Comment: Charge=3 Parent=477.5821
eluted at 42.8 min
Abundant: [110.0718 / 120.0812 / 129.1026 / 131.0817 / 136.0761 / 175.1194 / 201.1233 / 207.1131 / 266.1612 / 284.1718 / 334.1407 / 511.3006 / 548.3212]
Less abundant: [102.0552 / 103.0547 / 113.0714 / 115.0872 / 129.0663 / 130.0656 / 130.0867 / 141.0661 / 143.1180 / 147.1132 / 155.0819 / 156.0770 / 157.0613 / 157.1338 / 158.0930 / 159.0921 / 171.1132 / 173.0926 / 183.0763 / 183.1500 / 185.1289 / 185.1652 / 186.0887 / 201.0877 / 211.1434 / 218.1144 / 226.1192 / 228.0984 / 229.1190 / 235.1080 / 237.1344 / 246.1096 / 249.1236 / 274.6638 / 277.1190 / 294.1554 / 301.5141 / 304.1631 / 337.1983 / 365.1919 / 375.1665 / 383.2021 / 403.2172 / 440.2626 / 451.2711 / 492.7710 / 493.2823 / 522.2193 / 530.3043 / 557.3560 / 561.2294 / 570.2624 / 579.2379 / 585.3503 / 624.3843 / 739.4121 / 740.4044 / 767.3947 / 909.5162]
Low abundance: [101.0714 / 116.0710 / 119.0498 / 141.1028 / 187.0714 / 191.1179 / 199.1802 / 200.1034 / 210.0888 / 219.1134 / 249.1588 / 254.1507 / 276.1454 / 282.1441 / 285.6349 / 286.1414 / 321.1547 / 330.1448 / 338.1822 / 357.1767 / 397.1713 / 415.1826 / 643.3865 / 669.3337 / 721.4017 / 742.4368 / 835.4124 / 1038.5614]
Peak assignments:
* 147.1132 = y1
* 284.1718 = y2
* 440.2626 = y4
* 511.3006 = y5
* 624.3843 = y6
* 739.4121 = y7
* 909.5162 = y9
* 1038.5614 = y10
* 246.1096 = b2
* 522.2193 = b4
* 579.2379 = b5
* 129.1026 = y1-H2O
* 130.0867 = y1-NH3
* 266.1612 = y2-H2O
* 721.4017 = y7-H2O
* 228.0984 = b2-H2O
* 375.1665 = b3-H2O
* 561.2294 = b5-H2O
* 131.0817 = a1
* 218.1144 = a2
* 286.1414 = internal GID
* 294.1554 = internal GVH
* 334.1407 = internal FEG
* 357.1767 = internal DIAG
* 365.1919 = internal AGVH
* 415.1826 = internal EGID
* 102.0552 = imm. E
* 110.0718 = imm. H
* 120.0812 = imm. F
Suggested sequence: (cam)-TSFEGIDIAGVHK
ID confidence: moderate

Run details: The biological material was derived from Streptomyces peucetius subsp. caesius. The proteins had been digested by trypsin. Instrument: Q Exactive HF, HCD.